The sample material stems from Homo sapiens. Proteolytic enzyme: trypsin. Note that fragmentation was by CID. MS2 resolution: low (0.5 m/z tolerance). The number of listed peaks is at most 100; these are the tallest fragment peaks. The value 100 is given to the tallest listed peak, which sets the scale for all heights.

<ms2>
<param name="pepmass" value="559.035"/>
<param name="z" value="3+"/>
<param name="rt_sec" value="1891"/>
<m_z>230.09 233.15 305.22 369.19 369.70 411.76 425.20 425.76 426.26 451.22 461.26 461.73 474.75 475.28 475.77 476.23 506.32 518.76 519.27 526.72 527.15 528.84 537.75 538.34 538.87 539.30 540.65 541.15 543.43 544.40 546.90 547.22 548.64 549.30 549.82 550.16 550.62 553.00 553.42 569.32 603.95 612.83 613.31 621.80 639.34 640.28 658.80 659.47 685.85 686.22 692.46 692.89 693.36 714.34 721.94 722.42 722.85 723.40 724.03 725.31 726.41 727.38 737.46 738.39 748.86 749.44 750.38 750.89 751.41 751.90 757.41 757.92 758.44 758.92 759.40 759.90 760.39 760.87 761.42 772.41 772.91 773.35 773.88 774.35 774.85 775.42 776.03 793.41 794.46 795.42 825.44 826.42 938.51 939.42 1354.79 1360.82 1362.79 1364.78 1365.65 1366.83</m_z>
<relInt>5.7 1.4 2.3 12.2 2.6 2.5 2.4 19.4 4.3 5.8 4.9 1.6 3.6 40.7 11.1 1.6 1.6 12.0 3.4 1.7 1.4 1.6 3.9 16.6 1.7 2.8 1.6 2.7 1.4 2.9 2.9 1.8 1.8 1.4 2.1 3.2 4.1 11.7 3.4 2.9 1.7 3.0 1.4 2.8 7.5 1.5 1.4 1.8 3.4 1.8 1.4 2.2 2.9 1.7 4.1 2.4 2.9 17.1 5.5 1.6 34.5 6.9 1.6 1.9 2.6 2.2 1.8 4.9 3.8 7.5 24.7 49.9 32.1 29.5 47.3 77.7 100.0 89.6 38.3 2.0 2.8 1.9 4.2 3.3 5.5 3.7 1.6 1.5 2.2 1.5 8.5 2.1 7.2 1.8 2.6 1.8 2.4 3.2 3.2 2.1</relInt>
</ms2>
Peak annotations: 451.22 y1 +K(tmtpro); 538.34 y2 +S; 639.34 y3 +T; 726.41 y4 +S; 825.44 y5 +V; 938.51 y6 +L; 369.19 b1 2+ +(tmtpro)-K(tmtpro); 425.76 b2 2+ +L; 475.28 b3 2+ +V; 518.76 b4 2+ +S; 569.32 b5 2+ +T; 612.83 b6 2+ +S; 553.00 parent-H2O 3+; 640.28 y3 13C; 727.38 y4 13C; 826.42 y5 13C; 939.42 y6 13C
Proposed sequence: (tmtpro)-K(tmtpro)LVSTSK(tmtpro)
Confidence: very strong
Modified residues: a TMTpro tag on the N-terminus, a TMTpro tag on K1 and a TMTpro tag on K7; Formula: C57[13C]21H138N12[15N]6O20; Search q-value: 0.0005; Protein match: GDP-Man:Man(3)GlcNAc(2)-PP-Dol alpha-1,2-mannosyltransferase (ALG11, Q2TAA5); Protein positions: 51-57; Protein's organism: Homo sapiens; Precursor neutral mass: 1674.083 Da; Stretches of unproven order: none